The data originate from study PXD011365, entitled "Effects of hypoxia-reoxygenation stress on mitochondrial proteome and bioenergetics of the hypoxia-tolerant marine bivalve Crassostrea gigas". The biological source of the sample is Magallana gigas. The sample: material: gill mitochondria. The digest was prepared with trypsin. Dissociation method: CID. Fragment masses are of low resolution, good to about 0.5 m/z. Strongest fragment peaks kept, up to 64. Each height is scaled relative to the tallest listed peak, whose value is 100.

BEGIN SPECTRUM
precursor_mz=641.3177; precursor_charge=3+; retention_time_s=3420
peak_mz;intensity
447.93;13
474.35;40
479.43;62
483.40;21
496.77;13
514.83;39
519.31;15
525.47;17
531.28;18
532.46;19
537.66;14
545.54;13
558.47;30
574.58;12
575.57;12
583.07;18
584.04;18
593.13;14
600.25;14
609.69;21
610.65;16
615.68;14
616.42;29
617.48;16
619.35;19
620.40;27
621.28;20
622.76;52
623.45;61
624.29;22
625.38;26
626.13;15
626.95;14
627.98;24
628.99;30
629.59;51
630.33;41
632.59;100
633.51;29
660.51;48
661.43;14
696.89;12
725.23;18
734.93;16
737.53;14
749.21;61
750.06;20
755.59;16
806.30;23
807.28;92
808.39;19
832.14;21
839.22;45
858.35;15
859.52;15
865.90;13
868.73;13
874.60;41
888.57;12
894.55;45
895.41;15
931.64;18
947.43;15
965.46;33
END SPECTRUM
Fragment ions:
- y8++, 447.93
- y4+, 474.35
- b8++, 479.43
- y9++, 483.40
- b9++, 514.83
- b4+, 519.31
- y5+, 545.54
- b10++, 558.47
- y6+, 660.51
- y6+ iso1, 661.43
- b15++, 839.22
- b7+, 858.35
- b16++, 874.60
- y8+, 894.55
- y8+ iso1, 895.41
- y9+, 965.46
Call: YQNLNPQVASFDADIAR
ID confidence: very strong, 99%
Formula: C84H128N24O28
Calculated mass: 1920.9330 Da
Error: -0.9 ppm
Intensity explained: 29%
Observed mass: 1920.931 Da